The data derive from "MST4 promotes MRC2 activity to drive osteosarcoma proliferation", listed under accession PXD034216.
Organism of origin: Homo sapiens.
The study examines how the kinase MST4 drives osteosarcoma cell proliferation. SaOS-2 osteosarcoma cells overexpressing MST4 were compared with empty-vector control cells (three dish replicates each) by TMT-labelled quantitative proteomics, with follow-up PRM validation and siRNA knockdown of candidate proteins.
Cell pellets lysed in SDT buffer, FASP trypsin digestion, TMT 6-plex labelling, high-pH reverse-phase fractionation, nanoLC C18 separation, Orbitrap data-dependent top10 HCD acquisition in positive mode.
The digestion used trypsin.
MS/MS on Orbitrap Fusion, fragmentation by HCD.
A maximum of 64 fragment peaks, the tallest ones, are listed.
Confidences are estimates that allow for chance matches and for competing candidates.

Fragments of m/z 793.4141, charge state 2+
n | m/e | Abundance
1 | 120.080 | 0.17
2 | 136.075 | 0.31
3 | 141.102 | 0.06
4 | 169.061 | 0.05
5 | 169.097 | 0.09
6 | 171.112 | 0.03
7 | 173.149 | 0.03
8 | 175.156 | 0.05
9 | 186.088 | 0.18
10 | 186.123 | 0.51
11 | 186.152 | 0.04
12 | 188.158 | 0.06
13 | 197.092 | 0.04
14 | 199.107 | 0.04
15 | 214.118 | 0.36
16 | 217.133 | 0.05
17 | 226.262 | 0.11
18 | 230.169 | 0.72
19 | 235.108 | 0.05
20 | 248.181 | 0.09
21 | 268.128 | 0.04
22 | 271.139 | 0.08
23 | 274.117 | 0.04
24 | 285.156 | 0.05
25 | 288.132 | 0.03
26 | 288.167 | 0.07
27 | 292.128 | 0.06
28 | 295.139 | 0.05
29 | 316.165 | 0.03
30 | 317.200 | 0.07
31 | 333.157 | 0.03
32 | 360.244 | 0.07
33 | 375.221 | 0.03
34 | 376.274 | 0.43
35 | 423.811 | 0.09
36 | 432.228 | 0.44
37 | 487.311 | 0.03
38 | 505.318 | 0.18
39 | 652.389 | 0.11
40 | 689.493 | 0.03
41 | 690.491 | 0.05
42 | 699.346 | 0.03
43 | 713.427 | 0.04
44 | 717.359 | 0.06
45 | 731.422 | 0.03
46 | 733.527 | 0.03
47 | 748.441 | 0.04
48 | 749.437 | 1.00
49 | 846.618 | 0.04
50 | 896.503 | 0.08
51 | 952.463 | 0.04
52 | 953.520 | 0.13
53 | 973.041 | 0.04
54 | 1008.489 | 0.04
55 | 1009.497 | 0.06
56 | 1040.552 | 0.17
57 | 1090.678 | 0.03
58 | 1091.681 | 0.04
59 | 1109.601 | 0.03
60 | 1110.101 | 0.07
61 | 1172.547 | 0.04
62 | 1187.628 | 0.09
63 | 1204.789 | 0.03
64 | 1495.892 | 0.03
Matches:
1. NVGQFSGFPFEK[TMT6plex] | confident, 99%
Mods: a TMT 6/10/11-plex tag on K12
Chemical formula: C72[13C]4H109N16[15N]O20
Precursor error: -0.2 ppm
Intensity explained: 63%
Backbone bonds with an ion: 10 of 11
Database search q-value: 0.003
Species: Homo sapiens
Observed mass: 1584.814 Da
Order not fixed by the main ion series: N1-V2
Peak assignments:
- y1 +K[TMT6plex], 376.274
- y2 +E, 505.318
- y3 +F, 652.389
- y4 +P, 749.437
- y5 +F, 896.503
- y6 +G, 953.520
- y7 +S, 1040.552
- y8 +F, 1187.628
- b2 +NV, 214.118
- b3 +G, 271.139
- y2-H2O, 487.311
- y4-H2O, 731.422
- b2-NH3, 197.092
- a2, 186.123
- internal-GQ, 186.088
- internal-FS, 235.108
- internal-FSG-H2O, 274.117
- internal-VGQ, 285.156
- internal-FSG, 292.128
- internal-GQF, 333.157
- imm. F, 120.080
- cleaved tag, 230.169